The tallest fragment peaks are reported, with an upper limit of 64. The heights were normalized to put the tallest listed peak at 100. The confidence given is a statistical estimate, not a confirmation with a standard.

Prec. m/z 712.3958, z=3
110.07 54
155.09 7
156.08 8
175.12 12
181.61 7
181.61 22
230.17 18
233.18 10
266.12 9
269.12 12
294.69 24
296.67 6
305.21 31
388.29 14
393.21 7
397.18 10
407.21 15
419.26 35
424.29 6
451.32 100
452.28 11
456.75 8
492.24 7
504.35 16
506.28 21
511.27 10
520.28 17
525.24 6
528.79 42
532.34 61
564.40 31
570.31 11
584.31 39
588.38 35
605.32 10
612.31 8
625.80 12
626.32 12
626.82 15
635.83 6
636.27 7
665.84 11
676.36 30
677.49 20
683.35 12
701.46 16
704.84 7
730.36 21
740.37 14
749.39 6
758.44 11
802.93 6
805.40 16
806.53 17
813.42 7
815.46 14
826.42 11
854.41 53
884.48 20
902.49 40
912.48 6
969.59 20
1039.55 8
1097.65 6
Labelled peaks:
y1	451.32
y2	588.38
y2(2+)	294.69
y3	701.46
b1	452.28
b2	612.31
b3	683.35
b4	740.37
b5	854.41
a1	424.29
a5	826.42
internal GNP	269.12
internal PGNQ	397.18
Imm-H	110.07
intact tag	305.21
What it could be: {"[TMTpro]-FC[Carbamidomethyl]AGNPGNQALLHK[TMTpro]": 0.99}
Modifications: a TMTpro tag on the N-terminus, carbamidomethylation on C2 and a TMTpro tag on K14 | Calculated monoisotopic mass: 2134.1603 Da | Mass error: +2.5 ppm | Explained intensity: 34% | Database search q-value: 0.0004 | Organism: Homo sapiens | Order taken from the database: P6-L11

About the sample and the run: The analysed material came from Homo sapiens. Sample conditions: material: Merkel cell carcinoma cells. Proteolytic enzyme: trypsin. MS/MS on Orbitrap Eclipse, fragmentation by HCD.